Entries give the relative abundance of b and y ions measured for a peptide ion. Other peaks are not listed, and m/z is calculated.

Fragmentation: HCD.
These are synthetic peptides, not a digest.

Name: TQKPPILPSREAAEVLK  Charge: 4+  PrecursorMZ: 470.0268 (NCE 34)
1) [147.113,210] y1
2) [228.134,20] b4^2+
3) [230.114,100] b2
4) [260.197,140] y2
5) [276.661,70] b5^2+
6) [333.203,40] b6^2+
7) [358.208,30] b3
8) [359.265,30] y3
9) [367.208,80] y10^3+
10) [455.261,100] b4
11) [474.949,20] y13^3+
12) [501.783,60] y9^2+
13) [507.300,100] y14^3+
14) [550.309,1000] y10^2+
15) [552.314,30] b5
16) [606.851,240] y11^2+
17) [630.382,10] y6
18) [663.393,30] y12^2+
19) [665.398,150] b6
20) [711.919,110] y13^2+
21) [759.425,10] y7
22) [760.446,140] y14^2+
23) [1099.611,20] y10

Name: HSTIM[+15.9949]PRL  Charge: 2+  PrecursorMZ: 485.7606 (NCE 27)
1) [132.102,20] y1
2) [225.098,690] b2
3) [326.146,40] b3
4) [385.256,100] y3
5) [420.213,200] b7^2+
6) [439.230,40] b4
7) [532.291,90] y4
8) [586.265,90] b5
9) [645.375,140] y5
10) [746.423,640] y6
11) [833.455,1000] y7

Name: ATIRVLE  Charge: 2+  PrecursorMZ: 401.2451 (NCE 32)
1) [148.060,340] y1
2) [173.092,170] b2
3) [221.642,70] b4^2+
4) [261.145,70] y2
5) [286.176,150] b3
6) [442.277,390] b4
7) [516.314,340] y4
8) [541.346,270] b5
9) [629.398,1000] y5
10) [654.430,120] b6
11) [730.446,380] y6

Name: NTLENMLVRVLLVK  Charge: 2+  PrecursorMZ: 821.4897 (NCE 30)
1) [147.113,720] y1
2) [216.098,600] b2
3) [246.181,830] y2
4) [329.182,250] b3
5) [359.265,420] y3
6) [458.225,170] b4
7) [472.349,180] y4
8) [536.284,1000] b9^2+
9) [571.418,100] y5
10) [585.819,880] b10^2+
11) [592.881,220] y10^2+
12) [642.361,390] b11^2+
13) [657.402,120] y11^2+
14) [698.903,180] b12^2+
15) [703.308,150] b6
16) [713.944,450] y12^2+
17) [727.519,410] y6
18) [748.437,30] b13^2+
19) [764.468,280] y13^2+
20) [816.392,40] b7
21) [826.587,340] y7
22) [915.460,40] b8
23) [939.671,380] y8
24) [1070.712,250] y9
25) [1071.562,130] b9
26) [1170.630,320] b10
27) [1184.755,550] y10
28) [1283.714,620] b11
29) [1313.797,610] y11
30) [1396.798,700] b12
31) [1426.881,250] y12
32) [1495.866,470] b13

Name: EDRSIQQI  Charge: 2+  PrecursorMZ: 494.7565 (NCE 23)
1) [132.102,310] y1
2) [260.160,380] y2
3) [365.180,160] b6^2+
4) [429.209,570] b7^2+
5) [601.294,320] b5
6) [729.353,1000] b6
7) [857.411,570] b7

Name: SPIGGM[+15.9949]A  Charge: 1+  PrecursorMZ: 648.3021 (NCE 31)
1) [185.092,1000] b2
2) [237.090,630] y2
3) [294.112,260] y3
4) [298.176,700] b3
5) [351.133,880] y4
6) [355.198,630] b4
7) [412.219,620] b5
8) [464.217,270] y5
9) [559.254,440] b6
10) [561.270,740] y6

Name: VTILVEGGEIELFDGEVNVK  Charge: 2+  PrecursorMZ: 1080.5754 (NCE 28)
1) [314.207,333] b3
2) [360.224,333] y3
3) [427.292,1000] b4
4) [459.293,167] y4
5) [526.360,500] b5
6) [645.357,500] y6
7) [760.384,500] y7
8) [907.452,833] y8
9) [1020.536,667] y9
10) [1149.579,1000] y10
11) [1262.663,667] y11
12) [1448.727,500] y13
13) [1505.748,833] y14
14) [1634.791,667] y15

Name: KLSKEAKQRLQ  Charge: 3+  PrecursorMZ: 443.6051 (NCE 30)
1) [147.076,141] y1
2) [242.186,26] b2
3) [329.218,26] b3
4) [336.711,51] y5^2+
5) [372.230,244] y6^2+
6) [393.248,26] b7^2+
7) [416.262,51] y3
8) [436.751,26] y7^2+
9) [500.799,90] y8^2+
10) [535.327,13] b9^2+
11) [544.320,923] y4
12) [586.356,26] b5
13) [600.857,1000] y10^2+
14) [657.393,38] b6
15) [672.415,90] y5
16) [743.452,128] y6
17) [872.495,128] y7

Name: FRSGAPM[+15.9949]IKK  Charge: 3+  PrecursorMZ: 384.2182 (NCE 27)
1) [147.113,89] y1
2) [224.619,22] b4^2+
3) [260.137,33] b5^2+
4) [275.208,78] y2
5) [304.177,22] b2
6) [308.664,200] b6^2+
7) [316.694,511] y5^2+
8) [382.181,56] b7^2+
9) [388.292,144] y3
10) [448.230,278] b4
11) [502.289,22] y9^2+
12) [502.771,11] b9^2+
13) [519.267,1000] b5
14) [535.327,144] y4
15) [632.380,211] y5
16) [763.356,56] b7
17) [876.440,22] b8

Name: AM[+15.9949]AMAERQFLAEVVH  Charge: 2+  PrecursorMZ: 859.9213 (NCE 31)
1) [156.077,1000] y1
2) [219.080,50] b2
3) [255.145,310] y2
4) [290.117,40] b3
5) [354.214,70] y3
6) [421.157,20] b4
7) [483.256,30] y4
8) [526.736,40] b9^2+
9) [554.293,40] y5
10) [583.278,50] b10^2+
11) [618.797,50] b11^2+
12) [667.377,20] y6
13) [683.318,80] b12^2+
14) [732.852,10] b13^2+
15) [1052.465,20] b9
16) [1165.549,20] b10
17) [1236.586,20] b11
18) [1298.685,10] y11
19) [1365.629,80] b12
20) [1464.697,60] b13
21) [1500.763,120] y13
22) [1563.766,80] b14

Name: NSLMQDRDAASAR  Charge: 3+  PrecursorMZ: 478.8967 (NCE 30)
1) [175.119,80] y1
2) [202.082,80] b2
3) [315.166,40] b3
4) [333.188,40] y3
5) [373.699,110] y7^2+
6) [404.225,40] y4
7) [431.212,110] y8^2+
8) [475.262,80] y5
9) [495.242,320] y9^2+
10) [551.751,10] b10^2+
11) [560.762,1000] y10^2+
12) [590.289,10] y6
13) [617.304,430] y11^2+
14) [660.820,290] y12^2+

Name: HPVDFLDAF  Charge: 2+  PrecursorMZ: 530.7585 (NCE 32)
1) [166.086,1000] y1
2) [235.119,220] b2
3) [237.123,230] y2
4) [334.187,50] b3
5) [355.187,40] b6^2+
6) [412.701,10] b7^2+
7) [449.214,100] b4
8) [596.283,500] b5
9) [709.367,170] b6
10) [824.394,510] b7
11) [895.431,210] b8

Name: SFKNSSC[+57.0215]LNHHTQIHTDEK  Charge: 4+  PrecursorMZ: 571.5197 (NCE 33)
1) [147.113,900] y1
2) [235.108,200] b2
3) [276.155,1000] y2
4) [391.182,300] y3
5) [491.580,200] y12^3+
6) [492.230,767] y4
7) [544.923,200] y13^3+
8) [554.773,333] y9^2+
9) [597.950,167] b15^3+
10) [602.944,267] y15^3+
11) [623.302,267] y10^2+
12) [629.289,633] y5
13) [669.974,333] b17^3+
14) [680.324,467] y11^2+
15) [683.657,500] y17^3+
16) [736.866,267] y12^2+
17) [771.349,233] b13^2+
18) [827.891,267] b14^2+
19) [870.432,233] y7
20) [896.421,200] b15^2+
21) [903.913,233] y15^2+
22) [960.935,400] y16^2+
23) [971.479,267] y8